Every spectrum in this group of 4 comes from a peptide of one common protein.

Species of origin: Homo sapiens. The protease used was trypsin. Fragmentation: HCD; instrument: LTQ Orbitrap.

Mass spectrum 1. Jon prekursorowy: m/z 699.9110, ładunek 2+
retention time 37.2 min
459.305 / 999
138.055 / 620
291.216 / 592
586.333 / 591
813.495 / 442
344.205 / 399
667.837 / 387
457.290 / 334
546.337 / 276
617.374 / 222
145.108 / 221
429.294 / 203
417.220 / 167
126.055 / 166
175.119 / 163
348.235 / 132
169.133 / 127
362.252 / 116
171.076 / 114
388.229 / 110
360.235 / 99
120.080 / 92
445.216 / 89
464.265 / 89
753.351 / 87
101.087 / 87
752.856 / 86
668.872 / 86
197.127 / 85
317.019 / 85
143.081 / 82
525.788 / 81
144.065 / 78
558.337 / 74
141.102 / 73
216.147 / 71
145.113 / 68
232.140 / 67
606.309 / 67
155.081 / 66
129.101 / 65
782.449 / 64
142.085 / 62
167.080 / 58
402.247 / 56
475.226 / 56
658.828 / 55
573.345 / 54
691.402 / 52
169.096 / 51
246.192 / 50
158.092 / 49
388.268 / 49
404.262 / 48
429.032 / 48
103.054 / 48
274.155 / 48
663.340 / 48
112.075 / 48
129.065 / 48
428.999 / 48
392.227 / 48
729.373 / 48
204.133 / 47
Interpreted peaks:
  141.102 internal PA-CO
  145.108 cleaved tag
  169.096 internal PA
  169.133 internal PV-CO
  197.127 internal PV
  216.147 b1
  291.216 y1
  344.205 b2
  362.252 y2
  429.294 a3
  457.290 b3
  459.305 y3
  546.337 y4
  558.337 a4
  586.333 b4
  617.374 y5
  691.402 precursor-NH3^2+
  782.449 b6
  813.495 y7
Suggested sequence: (itraq4)-AQLEPVASPAK(itraq4) - secure, 99%

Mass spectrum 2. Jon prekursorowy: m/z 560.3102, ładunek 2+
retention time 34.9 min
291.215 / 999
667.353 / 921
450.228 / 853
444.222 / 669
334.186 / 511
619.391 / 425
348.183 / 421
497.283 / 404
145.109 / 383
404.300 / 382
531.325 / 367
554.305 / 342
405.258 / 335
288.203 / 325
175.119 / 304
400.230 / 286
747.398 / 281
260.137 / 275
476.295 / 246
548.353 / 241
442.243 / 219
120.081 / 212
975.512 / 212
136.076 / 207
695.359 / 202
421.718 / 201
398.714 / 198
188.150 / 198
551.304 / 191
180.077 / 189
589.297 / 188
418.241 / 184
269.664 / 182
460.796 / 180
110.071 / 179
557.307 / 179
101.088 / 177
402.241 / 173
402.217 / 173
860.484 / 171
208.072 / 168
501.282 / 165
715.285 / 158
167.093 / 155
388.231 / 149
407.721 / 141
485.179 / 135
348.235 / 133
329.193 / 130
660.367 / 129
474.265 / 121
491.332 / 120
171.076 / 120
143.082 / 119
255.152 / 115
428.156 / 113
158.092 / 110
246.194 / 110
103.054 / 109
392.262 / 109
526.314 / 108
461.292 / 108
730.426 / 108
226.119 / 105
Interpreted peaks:
  145.109 cleaved tag
  158.092 y1-NH3
  175.119 y1
  260.137 b1
  400.230 y4-H2O
  418.241 y4
  442.243 b3-H2O
  531.325 y5
  551.304 precursor-H2O^2+
  589.297 b4
  660.367 y6
  747.398 y7
  860.484 y8
Suggested sequence: (itraq4)-DLSELGSVR - secure, 99%

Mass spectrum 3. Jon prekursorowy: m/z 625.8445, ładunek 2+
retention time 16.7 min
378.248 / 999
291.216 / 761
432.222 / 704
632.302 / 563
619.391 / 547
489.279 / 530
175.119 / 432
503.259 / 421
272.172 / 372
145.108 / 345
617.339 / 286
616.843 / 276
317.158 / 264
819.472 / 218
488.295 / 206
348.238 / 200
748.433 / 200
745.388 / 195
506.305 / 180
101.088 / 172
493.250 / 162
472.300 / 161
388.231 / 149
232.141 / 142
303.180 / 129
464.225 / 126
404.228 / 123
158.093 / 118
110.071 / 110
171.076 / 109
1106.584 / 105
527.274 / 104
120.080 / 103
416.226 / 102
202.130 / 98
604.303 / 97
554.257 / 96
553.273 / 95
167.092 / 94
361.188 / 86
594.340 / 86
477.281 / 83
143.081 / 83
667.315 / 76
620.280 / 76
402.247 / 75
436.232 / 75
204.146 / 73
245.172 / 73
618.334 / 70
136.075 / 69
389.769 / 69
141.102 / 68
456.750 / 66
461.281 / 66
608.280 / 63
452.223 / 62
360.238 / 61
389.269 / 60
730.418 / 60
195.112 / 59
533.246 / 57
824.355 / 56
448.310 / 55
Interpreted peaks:
  145.108 cleaved tag
  204.146 a1
  232.141 b1
  291.216 y1
  303.180 b2
  360.238 y2-H2O
  378.248 y2
  404.228 a3
  432.222 b3
  488.295 y3-H2O
  489.279 y3-NH3
  503.259 b4
  506.305 y3
  604.303 a5
  616.843 precursor-H2O^2+
  617.339 precursor-NH3^2+
  619.391 y4
  632.302 b5
  730.418 y5-H2O
  745.388 b6
  748.433 y5
  819.472 y6
Suggested sequence: (itraq4)-SAEAELQSK(itraq4) - secure, 99%

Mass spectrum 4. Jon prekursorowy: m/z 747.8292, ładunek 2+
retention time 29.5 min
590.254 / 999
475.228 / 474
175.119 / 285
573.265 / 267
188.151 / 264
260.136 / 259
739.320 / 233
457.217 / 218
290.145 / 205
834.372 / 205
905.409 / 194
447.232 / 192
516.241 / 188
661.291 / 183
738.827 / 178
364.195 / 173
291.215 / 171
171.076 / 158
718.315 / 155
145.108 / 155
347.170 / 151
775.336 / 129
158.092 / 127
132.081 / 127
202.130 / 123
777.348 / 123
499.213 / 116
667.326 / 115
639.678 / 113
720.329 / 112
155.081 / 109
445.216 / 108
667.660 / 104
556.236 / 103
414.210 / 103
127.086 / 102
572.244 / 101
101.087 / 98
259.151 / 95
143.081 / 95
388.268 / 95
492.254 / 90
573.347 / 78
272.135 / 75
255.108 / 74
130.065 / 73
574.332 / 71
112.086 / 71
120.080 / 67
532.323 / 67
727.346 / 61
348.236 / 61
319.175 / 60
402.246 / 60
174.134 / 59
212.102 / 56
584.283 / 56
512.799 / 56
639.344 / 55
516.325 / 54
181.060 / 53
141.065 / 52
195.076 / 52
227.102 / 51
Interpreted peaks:
  112.086 imm. R-NH3
  120.080 imm. F
  127.086 internal GP-CO
  145.108 cleaved tag
  155.081 internal GP
  158.092 y1-NH3
  175.119 y1
  227.102 internal PE
  260.136 b1
  272.135 y2-H2O
  290.145 y2
  319.175 a2
  347.170 b2
  447.232 a3
  457.217 b3-H2O
  475.228 b3
  499.213 y4-NH3
  516.241 y4
  556.236 y5-NH3
  572.244 b4-H2O
  573.265 y5
  590.254 b4
  661.291 b5
  718.315 b6
  720.329 y6
  738.827 precursor-H2O^2+
  739.320 precursor-NH3^2+
  775.336 b7
  777.348 y7
  834.372 y8
  905.409 y9
Suggested sequence: (itraq4)-DSQDAGGFGPEDR - secure, 99%

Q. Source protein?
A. Plectin (PLEC, Q15149).